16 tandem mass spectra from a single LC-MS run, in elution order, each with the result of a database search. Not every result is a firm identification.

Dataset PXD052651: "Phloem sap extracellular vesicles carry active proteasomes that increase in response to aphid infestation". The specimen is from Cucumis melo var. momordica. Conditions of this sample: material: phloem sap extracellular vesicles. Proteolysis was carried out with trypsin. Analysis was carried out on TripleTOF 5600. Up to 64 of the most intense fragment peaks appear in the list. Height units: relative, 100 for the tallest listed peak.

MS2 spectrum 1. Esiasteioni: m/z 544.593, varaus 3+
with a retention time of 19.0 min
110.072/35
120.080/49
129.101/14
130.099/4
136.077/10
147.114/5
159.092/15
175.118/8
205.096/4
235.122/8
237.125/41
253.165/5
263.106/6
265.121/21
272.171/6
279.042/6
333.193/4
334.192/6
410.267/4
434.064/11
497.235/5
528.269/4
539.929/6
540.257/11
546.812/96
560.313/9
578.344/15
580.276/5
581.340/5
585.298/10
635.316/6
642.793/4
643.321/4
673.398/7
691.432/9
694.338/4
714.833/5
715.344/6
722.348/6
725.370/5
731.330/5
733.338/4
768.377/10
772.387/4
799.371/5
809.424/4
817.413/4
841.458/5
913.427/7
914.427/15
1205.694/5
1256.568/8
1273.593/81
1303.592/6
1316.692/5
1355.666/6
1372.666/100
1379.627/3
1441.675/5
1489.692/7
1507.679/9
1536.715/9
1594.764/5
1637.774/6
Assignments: nothing assigned
Peptide: none found

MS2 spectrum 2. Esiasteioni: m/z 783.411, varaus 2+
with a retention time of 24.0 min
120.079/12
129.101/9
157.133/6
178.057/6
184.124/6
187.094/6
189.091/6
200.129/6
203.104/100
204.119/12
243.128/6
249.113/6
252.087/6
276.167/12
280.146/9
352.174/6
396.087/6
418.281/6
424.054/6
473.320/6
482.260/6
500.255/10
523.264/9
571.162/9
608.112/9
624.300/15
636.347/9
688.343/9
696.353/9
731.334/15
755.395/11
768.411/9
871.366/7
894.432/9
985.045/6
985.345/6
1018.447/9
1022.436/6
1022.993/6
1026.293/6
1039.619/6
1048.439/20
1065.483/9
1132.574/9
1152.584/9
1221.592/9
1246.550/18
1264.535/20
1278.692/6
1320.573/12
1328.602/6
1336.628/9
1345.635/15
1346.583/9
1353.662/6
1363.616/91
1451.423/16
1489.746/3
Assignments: nothing assigned
Peptide: not identified

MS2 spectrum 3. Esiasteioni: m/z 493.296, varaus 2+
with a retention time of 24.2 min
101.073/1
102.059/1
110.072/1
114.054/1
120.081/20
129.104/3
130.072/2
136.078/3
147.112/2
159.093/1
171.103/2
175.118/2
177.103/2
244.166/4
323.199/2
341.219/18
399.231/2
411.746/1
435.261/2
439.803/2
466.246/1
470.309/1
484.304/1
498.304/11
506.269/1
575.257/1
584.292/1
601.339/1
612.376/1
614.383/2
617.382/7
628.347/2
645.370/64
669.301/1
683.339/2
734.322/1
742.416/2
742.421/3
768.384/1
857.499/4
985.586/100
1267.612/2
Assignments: 147.112 (y1 +K), 244.166 (y2 +P), 341.219 (y3 +P), 399.231 (b3 +RLE), 498.304 (b4 +V), 645.370 (b5 +F), 742.421 (b6 +P), 129.104 (y1-H2O), 628.347 (b5-NH3), 470.309 (a4), 985.586 (p), 120.081 (imm F)
Peptide: RLEVFPPK
Estimated confidence: 80%
Competing matches: another sequence or form (prob. 20%)

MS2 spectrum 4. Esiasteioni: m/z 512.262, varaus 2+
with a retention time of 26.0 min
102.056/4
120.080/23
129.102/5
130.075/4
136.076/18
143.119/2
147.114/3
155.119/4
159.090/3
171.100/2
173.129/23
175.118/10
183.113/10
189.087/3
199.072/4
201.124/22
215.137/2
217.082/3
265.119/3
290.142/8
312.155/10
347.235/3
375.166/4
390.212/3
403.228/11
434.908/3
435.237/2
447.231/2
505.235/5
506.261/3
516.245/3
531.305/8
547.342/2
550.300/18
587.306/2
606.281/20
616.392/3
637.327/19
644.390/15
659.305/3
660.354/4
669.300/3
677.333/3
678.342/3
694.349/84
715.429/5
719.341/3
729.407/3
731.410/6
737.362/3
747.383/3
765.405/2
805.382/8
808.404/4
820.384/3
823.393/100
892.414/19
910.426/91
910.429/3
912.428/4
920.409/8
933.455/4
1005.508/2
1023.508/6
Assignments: 175.118 (y1 +R), 290.142 (y2 +D), 403.228 (y3 +L), 550.300 (y4 +F), 637.327 (y5 +S), 694.349 (y6 +G), 823.393 (y7 +E), 910.426 (y8 +S), 201.124 (b2 +LS), 805.382 (y7-H2O), 892.414 (y8-H2O), 183.113 (b2-H2O), 312.155 (b3-H2O), 173.129 (a2), 1023.508 (p), 189.087 (internal SE-CO), 199.072 (internal SE-H2O), 217.082 (internal SE), 102.056 (imm E), 120.080 (imm F)
Peptide: LSEGSFLDR
Estimated confidence: 99%
Competing matches: nothing close
PTMs: none

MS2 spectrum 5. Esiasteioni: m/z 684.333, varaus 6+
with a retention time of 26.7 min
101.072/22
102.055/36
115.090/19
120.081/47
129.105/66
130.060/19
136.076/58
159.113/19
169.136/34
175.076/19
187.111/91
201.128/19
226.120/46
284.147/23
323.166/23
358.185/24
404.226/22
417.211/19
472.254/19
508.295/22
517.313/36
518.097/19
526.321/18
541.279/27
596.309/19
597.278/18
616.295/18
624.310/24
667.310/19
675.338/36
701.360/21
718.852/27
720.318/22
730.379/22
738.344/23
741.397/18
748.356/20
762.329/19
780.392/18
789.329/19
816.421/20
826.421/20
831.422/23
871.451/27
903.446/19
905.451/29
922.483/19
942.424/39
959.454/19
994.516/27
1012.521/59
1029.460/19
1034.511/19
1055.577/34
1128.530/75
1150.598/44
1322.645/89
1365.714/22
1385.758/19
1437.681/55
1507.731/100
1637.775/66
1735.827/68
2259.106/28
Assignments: nothing assigned
Peptide: unassigned

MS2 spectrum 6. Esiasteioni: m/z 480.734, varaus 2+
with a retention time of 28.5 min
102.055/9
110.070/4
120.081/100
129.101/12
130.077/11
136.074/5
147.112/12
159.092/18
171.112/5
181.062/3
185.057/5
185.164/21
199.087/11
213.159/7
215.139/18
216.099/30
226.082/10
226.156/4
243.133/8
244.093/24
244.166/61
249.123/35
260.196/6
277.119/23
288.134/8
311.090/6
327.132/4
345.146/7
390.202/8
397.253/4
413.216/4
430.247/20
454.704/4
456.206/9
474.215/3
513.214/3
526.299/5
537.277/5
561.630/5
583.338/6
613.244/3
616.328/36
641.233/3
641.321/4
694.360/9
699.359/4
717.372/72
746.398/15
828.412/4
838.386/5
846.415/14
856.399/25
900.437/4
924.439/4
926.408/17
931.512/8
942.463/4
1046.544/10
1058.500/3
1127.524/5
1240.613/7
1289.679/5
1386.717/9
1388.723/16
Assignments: 147.112 (y1 +K), 244.166 (y2 +P), 430.247 (y3 +W), 616.328 (y4 +W), 717.372 (y5 +T), 846.415 (y6 +E), 244.093 (b2 +NE), 345.146 (b3 +T), 129.101 (y1-H2O), 226.156 (y2-H2O), 413.216 (y3-NH3), 699.359 (y5-H2O), 828.412 (y6-H2O), 226.082 (b2-H2O), 327.132 (b3-H2O), 513.214 (b4-H2O), 216.099 (a2), 456.206 (internal TWW-H2O), 474.215 (internal TWW), 102.055 (imm E), 159.092 (imm W)
Peptide: NETWWPK
Estimated confidence: 98%
Competing matches: nothing close
PTMs: none

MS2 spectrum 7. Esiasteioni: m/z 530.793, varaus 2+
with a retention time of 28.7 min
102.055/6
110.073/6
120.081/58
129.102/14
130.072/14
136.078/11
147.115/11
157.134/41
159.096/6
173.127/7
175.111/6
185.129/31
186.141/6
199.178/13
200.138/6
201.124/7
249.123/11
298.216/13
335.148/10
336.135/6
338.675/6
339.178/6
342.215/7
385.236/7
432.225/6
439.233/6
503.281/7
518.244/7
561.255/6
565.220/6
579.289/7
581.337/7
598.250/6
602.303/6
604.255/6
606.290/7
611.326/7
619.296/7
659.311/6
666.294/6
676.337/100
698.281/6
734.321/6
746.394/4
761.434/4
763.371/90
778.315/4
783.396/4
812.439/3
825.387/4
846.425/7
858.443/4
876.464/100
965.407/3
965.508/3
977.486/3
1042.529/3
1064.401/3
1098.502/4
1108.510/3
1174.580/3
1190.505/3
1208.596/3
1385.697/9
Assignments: 579.289 (y4), 676.337 (y5 +P), 338.675 (y5++), 763.371 (y6 +S), 876.464 (y7 +L), 185.129 (b2 +AI), 298.216 (b3 +L), 659.311 (y5-NH3), 858.443 (y7-H2O), 157.134 (a2), 173.127 (internal LS-CO), 201.124 (internal LS), 102.055 (imm E), 120.081 (imm F)
Peptide: AILSPEQFR
Estimated confidence: 65%
Competing matches: another sequence or form (prob. 35%)

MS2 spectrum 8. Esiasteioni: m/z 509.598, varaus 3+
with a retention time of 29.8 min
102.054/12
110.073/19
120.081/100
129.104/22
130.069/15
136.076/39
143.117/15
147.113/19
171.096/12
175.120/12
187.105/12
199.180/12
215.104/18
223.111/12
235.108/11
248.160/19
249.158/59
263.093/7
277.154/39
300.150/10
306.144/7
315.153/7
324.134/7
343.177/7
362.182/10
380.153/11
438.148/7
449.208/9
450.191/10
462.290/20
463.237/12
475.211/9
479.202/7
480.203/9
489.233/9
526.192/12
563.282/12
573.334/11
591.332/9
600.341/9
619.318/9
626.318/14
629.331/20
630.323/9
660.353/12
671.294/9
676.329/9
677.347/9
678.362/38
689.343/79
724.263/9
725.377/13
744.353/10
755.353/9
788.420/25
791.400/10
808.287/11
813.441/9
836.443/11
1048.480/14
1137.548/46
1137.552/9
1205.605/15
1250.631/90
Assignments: 175.120 (y1 +R), 689.343 (y6), 788.420 (y7 +V), 463.237 (y8++ +H), 1137.548 (y10 +PD), 1250.631 (y11 +L), 277.154 (b2 +YL), 249.158 (a2), 110.073 (imm H), 136.076 (imm Y)
Peptide: YLLPDHVGPC[+57.0215]SLR
Estimated confidence: 80%
Competing matches: another sequence or form (prob. 20%)

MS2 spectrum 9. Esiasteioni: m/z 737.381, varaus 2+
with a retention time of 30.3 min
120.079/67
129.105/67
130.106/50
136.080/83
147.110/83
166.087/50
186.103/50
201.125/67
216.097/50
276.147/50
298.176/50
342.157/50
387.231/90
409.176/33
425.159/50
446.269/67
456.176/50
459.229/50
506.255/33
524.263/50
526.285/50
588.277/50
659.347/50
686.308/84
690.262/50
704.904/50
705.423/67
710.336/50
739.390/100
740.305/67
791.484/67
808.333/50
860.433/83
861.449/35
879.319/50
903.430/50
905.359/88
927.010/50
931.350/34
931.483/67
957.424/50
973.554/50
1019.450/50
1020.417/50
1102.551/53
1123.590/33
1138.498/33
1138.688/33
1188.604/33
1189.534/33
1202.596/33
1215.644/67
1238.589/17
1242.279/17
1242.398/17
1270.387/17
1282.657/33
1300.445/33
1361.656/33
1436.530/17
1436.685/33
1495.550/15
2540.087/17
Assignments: nothing assigned
Peptide: unknown

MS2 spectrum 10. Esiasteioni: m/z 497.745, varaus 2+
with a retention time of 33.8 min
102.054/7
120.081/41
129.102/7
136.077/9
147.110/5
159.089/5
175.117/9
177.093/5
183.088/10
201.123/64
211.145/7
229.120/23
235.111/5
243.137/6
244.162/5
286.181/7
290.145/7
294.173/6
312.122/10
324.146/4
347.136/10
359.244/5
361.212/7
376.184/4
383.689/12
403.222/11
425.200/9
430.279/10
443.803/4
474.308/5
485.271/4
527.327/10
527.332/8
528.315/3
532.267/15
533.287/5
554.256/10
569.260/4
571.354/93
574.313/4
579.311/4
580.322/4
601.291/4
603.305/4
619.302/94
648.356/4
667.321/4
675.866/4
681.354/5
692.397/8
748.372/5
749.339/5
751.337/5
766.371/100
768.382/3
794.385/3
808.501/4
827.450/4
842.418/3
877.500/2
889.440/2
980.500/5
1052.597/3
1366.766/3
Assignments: 175.117 (y1 +R), 290.145 (y2 +D), 532.267 (y4 +EL), 619.302 (y5 +S), 766.371 (y6 +F), 383.689 (y6++), 229.120 (b2 +DL), 376.184 (b3 +F), 601.291 (y5-H2O), 749.339 (y6-NH3), 201.123 (a2), 102.054 (imm E), 120.081 (imm F)
Peptide: DLFSELDR
Estimated confidence: 75%
Competing matches: another sequence or form (prob. 25%)

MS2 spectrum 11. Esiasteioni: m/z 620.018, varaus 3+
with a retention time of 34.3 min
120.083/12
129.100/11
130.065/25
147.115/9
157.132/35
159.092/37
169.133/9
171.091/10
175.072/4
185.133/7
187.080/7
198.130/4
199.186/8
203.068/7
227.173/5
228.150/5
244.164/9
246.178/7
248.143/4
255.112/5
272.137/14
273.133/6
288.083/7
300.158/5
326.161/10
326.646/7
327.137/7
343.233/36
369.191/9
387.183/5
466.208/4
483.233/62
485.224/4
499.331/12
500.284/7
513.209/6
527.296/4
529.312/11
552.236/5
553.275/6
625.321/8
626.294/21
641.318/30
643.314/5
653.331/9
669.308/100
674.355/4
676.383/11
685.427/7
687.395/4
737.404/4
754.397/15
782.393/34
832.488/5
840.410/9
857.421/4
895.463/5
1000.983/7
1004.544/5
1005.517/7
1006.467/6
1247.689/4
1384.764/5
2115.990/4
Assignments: nothing assigned
Peptide: unknown

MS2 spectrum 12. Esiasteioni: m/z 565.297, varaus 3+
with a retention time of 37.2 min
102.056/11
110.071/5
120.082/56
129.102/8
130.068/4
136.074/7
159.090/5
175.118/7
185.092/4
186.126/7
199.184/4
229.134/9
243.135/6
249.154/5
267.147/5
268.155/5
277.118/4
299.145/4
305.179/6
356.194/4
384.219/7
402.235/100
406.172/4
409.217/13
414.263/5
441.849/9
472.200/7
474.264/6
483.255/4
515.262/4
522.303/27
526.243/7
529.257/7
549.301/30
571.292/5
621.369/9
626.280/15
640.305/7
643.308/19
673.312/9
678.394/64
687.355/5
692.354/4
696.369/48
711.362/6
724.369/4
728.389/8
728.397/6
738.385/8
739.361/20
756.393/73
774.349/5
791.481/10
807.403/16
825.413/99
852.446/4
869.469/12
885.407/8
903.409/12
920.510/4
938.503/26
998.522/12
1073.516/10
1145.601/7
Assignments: 305.179 (y3 +SAK), 402.235 (y4 +P), 549.301 (y5 +F), 696.369 (y6 +F), 825.413 (y7 +E), 938.503 (y8 +L), 186.126 (b2 +GK), 529.257 (b5 +VED), 643.308 (b6 +N), 756.393 (b7 +L), 869.469 (b8 +L), 998.522 (b9 +E), 1145.601 (b10 +F), 129.102 (y1-H2O), 384.219 (y4-H2O), 807.403 (y7-H2O), 626.280 (b6-NH3), 738.385 (b7-H2O), 739.361 (b7-NH3), 852.446 (b8-NH3), 728.397 (a7), 185.092 (internal PS), 243.135 (internal LE), 277.118 (internal EF), 102.056 (imm E), 120.082 (imm F)
Peptide: GKVEDNLLEFFPSAK
Estimated confidence: 98%
Competing matches: nothing close
PTMs: none

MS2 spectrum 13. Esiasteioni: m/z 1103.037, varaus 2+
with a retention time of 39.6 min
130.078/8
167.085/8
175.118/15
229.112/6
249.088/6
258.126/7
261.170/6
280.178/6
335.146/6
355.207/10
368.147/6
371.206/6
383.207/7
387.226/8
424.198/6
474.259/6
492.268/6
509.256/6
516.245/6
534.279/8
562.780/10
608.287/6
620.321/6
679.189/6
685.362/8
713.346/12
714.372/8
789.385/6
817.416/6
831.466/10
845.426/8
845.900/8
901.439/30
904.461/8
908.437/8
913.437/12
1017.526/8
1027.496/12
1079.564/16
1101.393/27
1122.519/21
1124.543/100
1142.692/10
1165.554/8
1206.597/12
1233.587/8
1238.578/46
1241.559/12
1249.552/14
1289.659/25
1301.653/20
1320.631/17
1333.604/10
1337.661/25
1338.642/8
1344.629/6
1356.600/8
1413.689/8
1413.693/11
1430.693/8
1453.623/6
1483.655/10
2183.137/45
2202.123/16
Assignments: 175.118 (y1 +R), 335.146 (y2 +C[+57.0215]), 713.346 (y6), 1206.597 (b10), 1320.631 (b11 +N)
Peptide: FYVHIINGFDNATIGAHC[+57.0215]R
Estimated confidence: 60%
Competing matches: another sequence or form (prob. 40%)

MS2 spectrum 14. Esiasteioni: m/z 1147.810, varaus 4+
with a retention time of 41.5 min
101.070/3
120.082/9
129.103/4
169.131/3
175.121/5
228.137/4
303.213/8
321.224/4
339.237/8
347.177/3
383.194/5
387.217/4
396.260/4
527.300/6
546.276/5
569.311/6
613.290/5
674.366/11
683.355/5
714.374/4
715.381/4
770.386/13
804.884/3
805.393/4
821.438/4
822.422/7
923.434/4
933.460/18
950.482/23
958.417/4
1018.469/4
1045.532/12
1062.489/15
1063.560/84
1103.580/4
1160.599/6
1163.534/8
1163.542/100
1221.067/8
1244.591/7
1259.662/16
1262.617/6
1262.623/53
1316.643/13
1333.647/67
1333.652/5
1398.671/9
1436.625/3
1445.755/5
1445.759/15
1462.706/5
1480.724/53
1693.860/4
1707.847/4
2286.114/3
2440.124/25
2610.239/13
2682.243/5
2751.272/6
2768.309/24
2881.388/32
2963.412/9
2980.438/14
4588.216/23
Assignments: 175.121 (y1 +R), 303.213 (y2 +K), 569.311 (y4 +HE), 683.355 (y5 +N), 770.386 (y6 +S), 933.460 (y7 +Y), 1062.489 (y8 +E), 1163.542 (y9 +T), 1262.617 (y10 +V), 1333.652 (y11 +A), 1480.724 (y12 +F), 804.884 (y13++ +Q), 1707.847 (y14 +V), 2440.124 (y21), 2682.243 (y23 +NK), 1398.671 (y24++ +N), 339.237 (b3 +KPI), 396.260 (b4 +G), 527.300 (b5 +M), 674.366 (b6 +F), 821.438 (b7 +F), 950.482 (b8 +E), 1063.560 (b9 +L), 1160.599 (b10 +P), 1259.662 (b11 +V), 1445.755 (b13 +GE), 1693.860 (b15 +FT), 1103.580 (b20++), 2610.239 (b23 +C[+57.0215]ED), 2768.309 (b25 +TG), 923.434 (b25+++), 2881.388 (b26 +L), 2980.438 (b27 +V), 1244.591 (y10-H2O), 1316.643 (y11-NH3), 1462.706 (y12-H2O), 321.224 (b3-H2O), 714.374 (b13-H2O++), 2751.272 (b25-NH3), 2963.412 (b27-NH3), 4588.216 (p), 383.194 (internal PVGE), 546.276 (internal PIGMF), 101.070 (imm Q), 120.082 (imm F)
Peptide: KPIGMFFELPVGEFTVNNKGC[+57.0215]EDTGLVQFAVTEYSNHEKR
Estimated confidence: 99%
Competing matches: nothing close
PTMs: carbamidomethylation on C21

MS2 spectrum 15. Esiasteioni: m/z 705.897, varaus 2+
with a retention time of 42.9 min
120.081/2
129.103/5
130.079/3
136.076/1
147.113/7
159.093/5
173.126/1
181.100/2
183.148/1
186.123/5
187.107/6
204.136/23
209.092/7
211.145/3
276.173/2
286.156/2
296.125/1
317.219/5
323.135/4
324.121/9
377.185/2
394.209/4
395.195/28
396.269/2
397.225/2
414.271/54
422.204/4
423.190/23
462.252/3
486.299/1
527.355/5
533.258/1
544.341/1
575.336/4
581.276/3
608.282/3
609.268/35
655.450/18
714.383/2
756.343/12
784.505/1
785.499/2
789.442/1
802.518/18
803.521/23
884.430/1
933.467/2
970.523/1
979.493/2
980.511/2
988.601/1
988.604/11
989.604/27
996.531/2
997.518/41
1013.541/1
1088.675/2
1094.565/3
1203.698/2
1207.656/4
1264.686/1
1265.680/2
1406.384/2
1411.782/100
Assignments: nothing assigned
Peptide: no reliable match

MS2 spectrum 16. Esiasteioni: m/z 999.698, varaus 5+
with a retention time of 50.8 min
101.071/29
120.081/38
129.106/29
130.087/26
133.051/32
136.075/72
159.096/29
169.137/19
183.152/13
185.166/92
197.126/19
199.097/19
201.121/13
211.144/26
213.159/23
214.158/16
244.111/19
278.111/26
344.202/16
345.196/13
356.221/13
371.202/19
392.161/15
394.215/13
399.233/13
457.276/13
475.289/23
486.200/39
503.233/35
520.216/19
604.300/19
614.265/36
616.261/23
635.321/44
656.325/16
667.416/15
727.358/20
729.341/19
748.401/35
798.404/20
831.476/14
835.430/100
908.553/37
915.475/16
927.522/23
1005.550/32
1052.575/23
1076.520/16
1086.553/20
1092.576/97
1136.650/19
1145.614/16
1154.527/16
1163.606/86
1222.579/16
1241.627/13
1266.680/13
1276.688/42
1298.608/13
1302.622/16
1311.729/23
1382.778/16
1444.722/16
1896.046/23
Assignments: nothing assigned
Peptide: no peptide assigned